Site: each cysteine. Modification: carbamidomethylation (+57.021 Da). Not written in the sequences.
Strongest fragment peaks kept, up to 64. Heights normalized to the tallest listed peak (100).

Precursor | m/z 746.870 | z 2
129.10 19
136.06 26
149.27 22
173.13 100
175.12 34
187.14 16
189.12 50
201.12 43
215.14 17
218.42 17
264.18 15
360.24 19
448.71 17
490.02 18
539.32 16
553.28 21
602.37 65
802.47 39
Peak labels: y1 +R = 175.12 | y3 +GK = 360.24 | y5 +IE = 602.37 | y7 +TV = 802.47 | b2 +LT = 215.14 | a2 = 187.14
Hits:
#1 LTDDDMTVIEGKR (90%)
Backbone bonds with an ion: 5 of 12
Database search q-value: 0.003

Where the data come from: The enzyme used for digestion was trypsin.